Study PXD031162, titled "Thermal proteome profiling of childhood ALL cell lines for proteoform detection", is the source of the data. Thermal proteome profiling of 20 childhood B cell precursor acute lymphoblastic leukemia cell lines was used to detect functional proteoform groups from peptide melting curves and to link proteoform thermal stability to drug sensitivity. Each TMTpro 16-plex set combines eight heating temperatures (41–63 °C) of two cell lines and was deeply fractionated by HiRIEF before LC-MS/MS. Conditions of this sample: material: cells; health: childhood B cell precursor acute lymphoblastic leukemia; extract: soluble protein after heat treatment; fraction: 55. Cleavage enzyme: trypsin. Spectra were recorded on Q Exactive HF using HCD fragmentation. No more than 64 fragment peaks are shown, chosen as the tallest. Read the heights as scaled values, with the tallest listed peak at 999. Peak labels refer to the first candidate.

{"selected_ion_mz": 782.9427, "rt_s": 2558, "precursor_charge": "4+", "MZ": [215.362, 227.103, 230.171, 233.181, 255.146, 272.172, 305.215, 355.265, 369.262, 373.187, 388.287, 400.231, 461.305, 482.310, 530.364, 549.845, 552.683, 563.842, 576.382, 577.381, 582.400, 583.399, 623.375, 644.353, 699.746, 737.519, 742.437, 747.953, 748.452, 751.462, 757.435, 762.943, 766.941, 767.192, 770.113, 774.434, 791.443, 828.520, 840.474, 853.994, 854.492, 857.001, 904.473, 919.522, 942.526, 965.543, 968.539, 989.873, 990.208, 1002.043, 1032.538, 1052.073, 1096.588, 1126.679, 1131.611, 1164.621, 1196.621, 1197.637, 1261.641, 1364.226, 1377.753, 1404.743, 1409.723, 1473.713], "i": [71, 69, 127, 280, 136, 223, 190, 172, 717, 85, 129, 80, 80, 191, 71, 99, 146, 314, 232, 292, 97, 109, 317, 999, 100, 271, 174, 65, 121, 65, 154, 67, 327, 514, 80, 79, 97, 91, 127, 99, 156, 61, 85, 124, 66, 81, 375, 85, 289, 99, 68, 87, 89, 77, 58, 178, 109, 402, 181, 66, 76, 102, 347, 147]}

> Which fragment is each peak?
y2 272.172, y3 400.231, y5 644.353, y6 757.435, y7 904.473, y8 1032.538, y10 1261.641, y12 1473.713, y14^2 1002.043, y17^2 1196.621, b1 737.519, b1^2 369.262, b3^2 482.310, b4 1126.679, b4^2 563.842, b6^2 828.520, b6^3 552.683, b8^3 623.375, b10^3 699.746, b11^3 742.437, b12^3 791.443, y2-NH3 255.146, y7-CH4SO 840.474, y8-CH4SO 968.539, y9-CH4SO 1096.588, y10-CH4SO 1197.637, y12-CH4SO 1409.723, y17-CH4SO^2 1164.621, precursor-CH4SO^4 766.941, internal PE 227.103, internal PFQ 373.187, internal PK(+304.21) 530.364, internal PEYPK(+304.21) 919.522, intact tag 305.215, precursor-CH4SO^4 M+1 767.192

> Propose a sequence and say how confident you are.
(+304.21)-K(+304.21)PEYPK(+304.21)PDTQQM(+15.99)IPFQPR
Estimated probability: 0.99